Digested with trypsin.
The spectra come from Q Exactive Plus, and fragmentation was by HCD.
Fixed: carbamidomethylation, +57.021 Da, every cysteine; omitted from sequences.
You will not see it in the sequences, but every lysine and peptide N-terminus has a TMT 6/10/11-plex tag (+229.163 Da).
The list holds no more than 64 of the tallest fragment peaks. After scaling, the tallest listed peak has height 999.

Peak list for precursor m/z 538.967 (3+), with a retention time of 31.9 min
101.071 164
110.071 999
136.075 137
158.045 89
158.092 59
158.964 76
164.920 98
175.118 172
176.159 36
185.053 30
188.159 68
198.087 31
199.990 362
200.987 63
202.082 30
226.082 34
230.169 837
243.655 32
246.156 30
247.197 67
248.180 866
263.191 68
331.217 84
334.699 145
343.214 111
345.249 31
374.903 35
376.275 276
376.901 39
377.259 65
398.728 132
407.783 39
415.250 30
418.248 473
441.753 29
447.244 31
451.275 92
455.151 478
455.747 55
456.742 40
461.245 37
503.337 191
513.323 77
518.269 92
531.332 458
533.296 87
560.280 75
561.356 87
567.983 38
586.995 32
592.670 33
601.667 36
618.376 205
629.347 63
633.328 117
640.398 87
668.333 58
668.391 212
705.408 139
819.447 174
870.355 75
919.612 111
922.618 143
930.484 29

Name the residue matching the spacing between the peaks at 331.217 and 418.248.
The difference is 87.031, which corresponds to serine (S), residue mass 87.032.

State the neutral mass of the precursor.
Neutral mass = 3 × (m/z − 1.00728) = 1613.879 Da.

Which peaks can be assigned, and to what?
101.071 = immonium Q | 110.071 = immonium H | 202.082 = int(NS) | 230.169 = whole tag | 331.217 = b1 | 334.699 = b4++ | 376.275 = y1 | 398.728 = b5++ | 418.248 = b2 | 455.747 = b6++ | 503.337 = a3 | 513.323 = b3-H2O | 531.332 = b3 | 533.296 = parent-NH3+++ | 561.356 = y3 | 618.376 = y4 | 640.398 = a4 | 668.391 = b4 | 705.408 = y5 | 819.447 = y6 | 930.484 = y7-NH3

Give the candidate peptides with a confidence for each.
TSIHQNSGGQK - 99%

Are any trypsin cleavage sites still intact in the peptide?
None were missed.

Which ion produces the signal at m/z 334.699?
Peak at m/z 334.699, assigned b4++: the first 4 residues (TSIH), charge 2+.

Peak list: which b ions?
b1, b2, b3, b4, b5 and b6.